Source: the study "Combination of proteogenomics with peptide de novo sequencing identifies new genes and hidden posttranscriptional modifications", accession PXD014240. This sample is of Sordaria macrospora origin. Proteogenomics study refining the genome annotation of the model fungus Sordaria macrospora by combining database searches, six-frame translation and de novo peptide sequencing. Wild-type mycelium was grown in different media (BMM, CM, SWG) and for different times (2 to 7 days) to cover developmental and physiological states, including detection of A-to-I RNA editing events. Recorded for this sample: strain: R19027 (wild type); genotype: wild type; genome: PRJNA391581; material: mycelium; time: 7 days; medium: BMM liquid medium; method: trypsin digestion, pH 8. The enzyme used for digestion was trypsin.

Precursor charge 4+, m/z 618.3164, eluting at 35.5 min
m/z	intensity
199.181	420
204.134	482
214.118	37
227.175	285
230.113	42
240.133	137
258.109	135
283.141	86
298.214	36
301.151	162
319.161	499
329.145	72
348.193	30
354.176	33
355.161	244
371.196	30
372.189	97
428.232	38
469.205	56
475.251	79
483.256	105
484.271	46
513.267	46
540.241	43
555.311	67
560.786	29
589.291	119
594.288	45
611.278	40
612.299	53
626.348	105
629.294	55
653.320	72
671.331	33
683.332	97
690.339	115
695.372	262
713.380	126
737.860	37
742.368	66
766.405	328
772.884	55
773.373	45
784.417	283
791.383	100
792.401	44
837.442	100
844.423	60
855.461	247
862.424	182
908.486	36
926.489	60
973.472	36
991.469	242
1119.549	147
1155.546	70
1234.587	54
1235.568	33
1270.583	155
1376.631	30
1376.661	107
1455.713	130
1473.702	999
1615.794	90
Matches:
* LLAGEAASAAAAPAADKEATTNGVN(+0.98)GK | 0.99
Chemical formula: C103H172N30O40
Precursor error: +0.7 ppm
Bonds covered: 22 of 26
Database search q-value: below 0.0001
Source protein: PWWP domain-containing protein (SMACR_04341, A0A8S9A1I4)
Protein positions: 527-553
Taxon: Sordaria macrospora
Interpreted peaks: a2 = 199.181, y2 = 204.134, AAA internal = 214.118, b2 = 227.175, AAS internal = 230.113, AAP internal = 240.133, AGE internal = 258.109, b3 = 298.214, y3-H2O = 301.151, y3 = 319.161, AGEA internal = 329.145, PAAD internal = 355.161, TNGV internal = 372.189, y5 = 475.251, PAADK internal = 483.256, b5 = 484.271, b6 = 555.311, y6 = 589.291, PAADKE internal = 612.299, b7 = 626.348, y13++ = 653.320, y7 = 690.339, b8-H2O = 695.372, b8 = 713.380, b9-H2O = 766.405, y16++ = 772.884, y8-H2O = 773.373, b9 = 784.417, y8 = 791.383, b10-H2O = 837.442, y9-H2O = 844.423, b10 = 855.461, y9 = 862.424, b11-H2O = 908.486, b11 = 926.489, y10-H2O = 973.472, y10 = 991.469, y11 = 1119.549, y12 = 1234.587, y14 = 1376.661, y15-H2O = 1455.713, y15 = 1473.702, y17 = 1615.794